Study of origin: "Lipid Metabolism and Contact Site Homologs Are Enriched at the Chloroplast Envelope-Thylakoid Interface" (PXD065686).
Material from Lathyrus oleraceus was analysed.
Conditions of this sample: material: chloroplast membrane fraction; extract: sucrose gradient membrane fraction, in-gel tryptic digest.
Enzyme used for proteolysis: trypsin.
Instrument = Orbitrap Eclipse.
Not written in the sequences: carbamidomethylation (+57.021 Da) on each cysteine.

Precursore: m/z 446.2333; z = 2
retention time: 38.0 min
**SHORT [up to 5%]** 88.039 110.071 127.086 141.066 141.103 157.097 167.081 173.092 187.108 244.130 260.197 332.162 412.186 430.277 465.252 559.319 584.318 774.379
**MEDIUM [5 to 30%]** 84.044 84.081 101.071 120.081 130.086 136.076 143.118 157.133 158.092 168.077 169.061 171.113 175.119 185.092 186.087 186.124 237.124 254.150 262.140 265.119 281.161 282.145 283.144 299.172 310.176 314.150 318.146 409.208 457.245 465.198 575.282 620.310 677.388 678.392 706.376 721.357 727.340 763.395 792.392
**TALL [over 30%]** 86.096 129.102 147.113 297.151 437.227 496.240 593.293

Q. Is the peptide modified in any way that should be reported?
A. No, none to report.

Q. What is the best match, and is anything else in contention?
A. QGIPSFDK (99%)

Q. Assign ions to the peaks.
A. imm Q-NH3 84.044; imm K-NH3 84.081; imm L/I 86.096; imm D 88.039; a1 101.071; imm F 120.081; y1-H2O 129.102; y1-NH3 130.086; y1 147.113; int. PS-CO 157.097; a2 158.092; int. PS-H2O 167.081; b2-H2O 168.077; b2-NH3 169.061; int. PS 185.092; b2 186.087; y2-H2O 244.130; y2 262.140; b3-H2O 281.161; b3-NH3 282.145; y5++ 297.151; b3 299.172; int. PSF-H2O 314.150; int. PSF 332.162; y3 409.208; prec-H2O++ 437.227; y4 496.240; y5-H2O 575.282; y5 593.293; y6 706.376; b7-H2O 727.340; y7 763.395
Probable second peptide in the scan: VATYFYK (2+, m/z 446.23): b2 171.113; y2 310.176; y3 457.245; y4 620.310; y5 721.357; y6 792.392